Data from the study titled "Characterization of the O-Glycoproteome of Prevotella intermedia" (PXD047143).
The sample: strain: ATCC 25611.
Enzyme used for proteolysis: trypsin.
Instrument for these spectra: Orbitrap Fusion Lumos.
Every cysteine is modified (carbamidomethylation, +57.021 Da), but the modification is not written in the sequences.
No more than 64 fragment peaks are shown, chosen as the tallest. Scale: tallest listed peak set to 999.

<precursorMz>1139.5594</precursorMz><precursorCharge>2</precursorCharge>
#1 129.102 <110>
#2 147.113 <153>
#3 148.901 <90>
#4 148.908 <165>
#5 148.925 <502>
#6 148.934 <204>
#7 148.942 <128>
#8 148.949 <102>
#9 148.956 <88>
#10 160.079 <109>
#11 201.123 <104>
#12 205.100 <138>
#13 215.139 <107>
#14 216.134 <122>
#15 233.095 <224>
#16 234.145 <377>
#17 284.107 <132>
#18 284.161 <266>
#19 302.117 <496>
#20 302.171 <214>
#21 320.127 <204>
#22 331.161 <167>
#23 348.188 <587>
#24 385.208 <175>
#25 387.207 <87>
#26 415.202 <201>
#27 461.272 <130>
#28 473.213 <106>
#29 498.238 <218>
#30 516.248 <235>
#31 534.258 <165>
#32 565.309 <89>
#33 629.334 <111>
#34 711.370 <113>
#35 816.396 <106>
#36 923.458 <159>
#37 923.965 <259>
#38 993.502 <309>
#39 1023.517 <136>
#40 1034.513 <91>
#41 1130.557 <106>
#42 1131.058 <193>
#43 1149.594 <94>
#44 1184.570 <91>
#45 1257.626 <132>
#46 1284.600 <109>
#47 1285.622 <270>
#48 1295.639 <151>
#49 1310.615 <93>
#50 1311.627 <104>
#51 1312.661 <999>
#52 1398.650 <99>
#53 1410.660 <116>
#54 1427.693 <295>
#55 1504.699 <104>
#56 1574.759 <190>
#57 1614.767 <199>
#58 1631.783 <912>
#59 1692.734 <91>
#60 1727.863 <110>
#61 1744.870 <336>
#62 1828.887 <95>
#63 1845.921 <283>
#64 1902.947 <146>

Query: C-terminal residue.
K = lysine.

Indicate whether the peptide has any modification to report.
Modifications to report: none.

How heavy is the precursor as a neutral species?
A neutral mass of 2277.104 Da follows from (m/z − 1.00728) × 2.

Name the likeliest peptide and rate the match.
1) MTSLTLGFDYRPGQSYINSK - 0.99

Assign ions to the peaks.
129.102	y1-H2O
147.113	y1
201.123	int SL
205.100	a2
215.139	int LT
216.134	y2-H2O
233.095	b2
234.145	y2
284.161	int TSL-H2O
302.117	b3-H2O
302.171	int TSL
320.127	b3
331.161	y3-NH3
348.188	y3
415.202	b4-H2O
461.272	y4
516.248	b5-H2O
534.258	b5
629.334	b6-H2O
711.370	y6
816.396	y14²⁺
923.458	y16²⁺
923.965	y16²⁺ isotope
993.502	y9
1023.517	y18²⁺
1130.557	p-H2O²⁺
1131.058	p-NH3²⁺
1149.594	y10
1257.626	a11
1285.622	b11
1295.639	y11-NH3
1312.661	y11
1410.660	y12-NH3
1427.693	y12
1574.759	y13
1614.767	y14-NH3
1631.783	y14
1744.870	y15
1828.887	y16-NH3
1845.921	y16